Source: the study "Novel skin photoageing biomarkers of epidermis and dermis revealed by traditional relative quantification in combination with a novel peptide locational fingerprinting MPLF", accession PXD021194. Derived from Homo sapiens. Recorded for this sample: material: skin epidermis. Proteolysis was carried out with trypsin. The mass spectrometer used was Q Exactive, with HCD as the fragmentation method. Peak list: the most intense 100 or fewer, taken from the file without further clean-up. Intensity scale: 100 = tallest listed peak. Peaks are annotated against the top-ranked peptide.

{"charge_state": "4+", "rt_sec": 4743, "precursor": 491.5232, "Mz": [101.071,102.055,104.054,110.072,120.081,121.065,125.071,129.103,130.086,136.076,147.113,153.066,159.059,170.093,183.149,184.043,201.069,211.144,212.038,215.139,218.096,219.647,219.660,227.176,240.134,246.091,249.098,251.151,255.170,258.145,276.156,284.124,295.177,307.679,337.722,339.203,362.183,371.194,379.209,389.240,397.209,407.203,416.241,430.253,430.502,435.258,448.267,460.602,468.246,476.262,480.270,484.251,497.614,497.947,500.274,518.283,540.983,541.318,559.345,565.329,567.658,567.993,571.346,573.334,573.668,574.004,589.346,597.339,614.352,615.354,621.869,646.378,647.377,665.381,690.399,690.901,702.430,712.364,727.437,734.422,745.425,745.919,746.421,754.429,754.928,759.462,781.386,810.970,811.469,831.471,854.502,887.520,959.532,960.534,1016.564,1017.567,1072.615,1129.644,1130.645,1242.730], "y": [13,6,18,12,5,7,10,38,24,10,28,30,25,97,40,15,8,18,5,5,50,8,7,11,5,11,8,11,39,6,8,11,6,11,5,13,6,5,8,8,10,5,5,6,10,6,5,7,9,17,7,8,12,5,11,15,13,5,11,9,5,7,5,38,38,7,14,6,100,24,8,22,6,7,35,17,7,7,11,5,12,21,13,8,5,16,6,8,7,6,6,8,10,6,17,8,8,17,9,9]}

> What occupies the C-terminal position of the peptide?
Lysine [K].

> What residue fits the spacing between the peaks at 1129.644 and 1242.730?
Here the gap is 113.086, a match for leucine or isoleucine (L/I) with its residue mass of 113.084.

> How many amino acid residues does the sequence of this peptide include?
16 residues in total.

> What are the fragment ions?
147.113  y(1)
276.156  y(2)
389.240  y(3)
518.283  y(4)
646.378  y(5)
759.462  y(6)
887.520  y(7)
1016.564  y(8)
1129.644  y(9)
565.329  y(9)++
1242.730  y(10)
621.869  y(10)++
690.399  y(11)++
460.602  y(11)+++
754.429  y(12)++
810.970  y(13)++
540.983  y(13)+++
573.334  y(14)+++
430.253  y(14)++++
246.091  b(2)
129.103  y(1)-H2O
130.086  y(1)-NH3
258.145  y(2)-H2O
500.274  y(4)-H2O
435.258  y(7)-H2O++
745.425  y(12)-H2O++
745.919  y(12)-NH3++
218.096  a(2)
339.203  int. PLQ
371.194  int. LEQ
379.209  int. LQH
476.262  int. PLQH
589.346  int. PLQHL
702.430  int. PLQHLL
101.071  Imm-Q
102.055  Imm-E
104.054  Imm-M
110.072  Imm-H
430.502  y(14)++++ M+1
541.318  y(13)+++ M+1
573.668  y(14)+++ M+1
574.004  y(14)+++ M+2
647.377  y(5) M+1
690.901  y(11)++ M+1
746.421  y(12)-NH3++ M+1
754.928  y(12)++ M+1
811.469  y(13)++ M+1
1017.567  y(8) M+1
1130.645  y(9) M+1

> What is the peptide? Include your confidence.
NMPLQHLLEQIKELEK
How sure: 0.99
Close rivals: none